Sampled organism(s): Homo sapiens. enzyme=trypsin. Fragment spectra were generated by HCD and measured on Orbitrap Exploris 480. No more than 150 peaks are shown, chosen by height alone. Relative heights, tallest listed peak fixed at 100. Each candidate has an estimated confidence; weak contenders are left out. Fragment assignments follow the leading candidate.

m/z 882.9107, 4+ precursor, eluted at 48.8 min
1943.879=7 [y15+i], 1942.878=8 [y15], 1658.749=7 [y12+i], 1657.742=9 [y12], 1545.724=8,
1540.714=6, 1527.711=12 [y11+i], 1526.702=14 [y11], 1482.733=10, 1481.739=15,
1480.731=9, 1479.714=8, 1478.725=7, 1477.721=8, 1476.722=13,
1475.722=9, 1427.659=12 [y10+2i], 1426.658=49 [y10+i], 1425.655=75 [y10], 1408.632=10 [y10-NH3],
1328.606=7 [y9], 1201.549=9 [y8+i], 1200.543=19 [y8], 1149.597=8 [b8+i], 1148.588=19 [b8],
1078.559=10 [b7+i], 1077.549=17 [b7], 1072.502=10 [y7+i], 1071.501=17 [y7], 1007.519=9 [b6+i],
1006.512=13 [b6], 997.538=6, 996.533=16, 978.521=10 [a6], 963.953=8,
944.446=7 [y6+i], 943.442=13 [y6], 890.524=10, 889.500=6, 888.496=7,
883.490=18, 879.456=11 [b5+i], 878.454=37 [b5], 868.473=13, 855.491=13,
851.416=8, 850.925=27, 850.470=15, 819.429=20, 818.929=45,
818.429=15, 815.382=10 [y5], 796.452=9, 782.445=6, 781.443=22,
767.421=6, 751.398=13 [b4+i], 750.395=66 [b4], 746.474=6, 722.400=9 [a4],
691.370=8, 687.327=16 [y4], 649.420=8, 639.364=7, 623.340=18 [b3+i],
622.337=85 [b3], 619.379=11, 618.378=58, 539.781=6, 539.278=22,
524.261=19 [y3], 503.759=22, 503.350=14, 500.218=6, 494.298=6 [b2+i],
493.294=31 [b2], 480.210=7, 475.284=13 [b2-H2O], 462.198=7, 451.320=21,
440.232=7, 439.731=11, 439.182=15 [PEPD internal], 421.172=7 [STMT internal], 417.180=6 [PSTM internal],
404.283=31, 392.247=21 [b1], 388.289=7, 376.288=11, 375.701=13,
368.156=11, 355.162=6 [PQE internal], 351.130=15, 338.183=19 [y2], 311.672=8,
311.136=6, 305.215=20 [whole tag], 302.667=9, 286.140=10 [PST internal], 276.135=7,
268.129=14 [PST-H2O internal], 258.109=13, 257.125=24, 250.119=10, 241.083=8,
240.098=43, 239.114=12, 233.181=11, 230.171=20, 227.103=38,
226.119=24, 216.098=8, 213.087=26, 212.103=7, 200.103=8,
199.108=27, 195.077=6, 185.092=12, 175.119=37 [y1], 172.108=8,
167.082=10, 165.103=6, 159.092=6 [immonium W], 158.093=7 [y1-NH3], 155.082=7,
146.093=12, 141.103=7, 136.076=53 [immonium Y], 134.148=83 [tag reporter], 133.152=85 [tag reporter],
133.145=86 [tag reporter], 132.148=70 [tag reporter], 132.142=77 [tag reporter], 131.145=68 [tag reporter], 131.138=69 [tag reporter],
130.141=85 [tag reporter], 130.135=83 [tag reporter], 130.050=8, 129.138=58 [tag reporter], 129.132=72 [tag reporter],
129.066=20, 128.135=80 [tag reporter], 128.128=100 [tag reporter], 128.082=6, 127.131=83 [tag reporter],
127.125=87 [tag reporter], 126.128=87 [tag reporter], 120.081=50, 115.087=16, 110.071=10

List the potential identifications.
[+304.2071]-STEQQQAAPEPDPSTMTPQEQQQYWYR [99%]